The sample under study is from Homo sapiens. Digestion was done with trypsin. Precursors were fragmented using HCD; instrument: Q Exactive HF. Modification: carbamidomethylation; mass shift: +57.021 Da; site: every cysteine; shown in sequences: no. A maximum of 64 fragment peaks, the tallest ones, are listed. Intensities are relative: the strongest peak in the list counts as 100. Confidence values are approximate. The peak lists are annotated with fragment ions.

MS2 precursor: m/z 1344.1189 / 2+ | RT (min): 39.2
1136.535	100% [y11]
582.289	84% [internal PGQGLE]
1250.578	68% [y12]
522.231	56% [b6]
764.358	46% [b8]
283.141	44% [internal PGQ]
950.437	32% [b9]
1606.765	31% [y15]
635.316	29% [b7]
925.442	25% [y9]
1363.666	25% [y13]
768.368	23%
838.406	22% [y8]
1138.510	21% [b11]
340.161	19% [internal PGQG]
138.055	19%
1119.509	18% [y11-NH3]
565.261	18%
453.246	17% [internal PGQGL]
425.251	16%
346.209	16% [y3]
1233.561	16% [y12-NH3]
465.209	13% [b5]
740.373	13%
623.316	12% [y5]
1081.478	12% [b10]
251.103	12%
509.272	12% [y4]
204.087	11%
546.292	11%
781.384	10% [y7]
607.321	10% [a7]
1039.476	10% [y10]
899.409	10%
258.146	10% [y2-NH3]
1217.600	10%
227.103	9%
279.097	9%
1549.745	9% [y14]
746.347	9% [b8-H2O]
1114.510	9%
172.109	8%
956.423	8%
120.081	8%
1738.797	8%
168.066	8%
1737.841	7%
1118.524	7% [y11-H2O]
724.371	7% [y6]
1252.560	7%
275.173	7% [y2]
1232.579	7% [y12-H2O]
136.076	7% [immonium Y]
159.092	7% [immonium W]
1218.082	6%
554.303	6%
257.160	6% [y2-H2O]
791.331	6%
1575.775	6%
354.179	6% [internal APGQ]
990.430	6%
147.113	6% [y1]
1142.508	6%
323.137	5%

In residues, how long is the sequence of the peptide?
25 residues long.

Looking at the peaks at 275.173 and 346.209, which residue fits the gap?
The observed gap, 71.036, agrees with the residue mass of alanine (A), 71.037.

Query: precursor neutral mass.
2686.223 Da, found by subtracting 1.00728 from the m/z and multiplying the difference by 2.

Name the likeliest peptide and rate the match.
[Gln->pyro-Glu]-QAPGQGLEWMGWINPNSGGTNYAQK - 0.99

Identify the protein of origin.
Immunoglobulin heavy variable 1-2 (IGHV1-2, P23083), residues 58 to 82.

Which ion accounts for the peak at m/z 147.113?
The ion at m/z 147.113 is y1, corresponding to the last residue (K), charge 1+.